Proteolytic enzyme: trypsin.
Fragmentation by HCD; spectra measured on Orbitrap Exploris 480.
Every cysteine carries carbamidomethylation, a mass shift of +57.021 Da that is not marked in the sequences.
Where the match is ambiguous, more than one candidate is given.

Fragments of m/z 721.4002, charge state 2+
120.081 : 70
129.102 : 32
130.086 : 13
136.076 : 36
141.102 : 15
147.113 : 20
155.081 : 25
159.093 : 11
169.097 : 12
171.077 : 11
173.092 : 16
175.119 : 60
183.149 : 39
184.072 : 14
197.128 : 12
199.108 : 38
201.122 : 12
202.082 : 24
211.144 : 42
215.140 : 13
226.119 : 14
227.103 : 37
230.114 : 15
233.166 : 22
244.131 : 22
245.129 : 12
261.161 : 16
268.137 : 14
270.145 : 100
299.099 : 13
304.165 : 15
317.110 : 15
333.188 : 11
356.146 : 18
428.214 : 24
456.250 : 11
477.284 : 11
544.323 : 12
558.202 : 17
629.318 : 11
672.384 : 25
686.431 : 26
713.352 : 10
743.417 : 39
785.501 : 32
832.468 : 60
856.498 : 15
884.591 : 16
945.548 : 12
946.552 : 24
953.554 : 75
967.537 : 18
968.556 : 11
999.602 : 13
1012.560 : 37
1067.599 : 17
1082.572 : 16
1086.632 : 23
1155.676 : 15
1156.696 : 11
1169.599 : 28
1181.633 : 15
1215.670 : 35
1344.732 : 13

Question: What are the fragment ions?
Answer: immonium F (120.081); y1 (175.119); a2 (233.166); b2 (261.161); y8 2+ (477.284); y4 (544.323); y5 (672.384); y6 (743.417); y7 (856.498); y8 (953.554); y9 (1067.599); y10 (1181.633)

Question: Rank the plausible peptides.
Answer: LFNNPLAQLQQR
Confidence in the match: near certain, 99%

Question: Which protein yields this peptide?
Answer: Eukaryotic translation initiation factor 3 subunit E (INT6, A0ABP0B3U7, Sporothrix eucalyptigena), residues 212 to 223; the same sequence is also encoded elsewhere (other genes: 1).

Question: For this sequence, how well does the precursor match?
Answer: The m/z calculates to 721.3991, so the error is +1.5 ppm.

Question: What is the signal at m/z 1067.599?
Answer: At m/z 1067.599: y9, corresponding to the last 9 residues (NPLAQLQQR), charge 1+.

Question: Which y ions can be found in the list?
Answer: y1, y4, y5, y6, y7, y8, y9 and y10.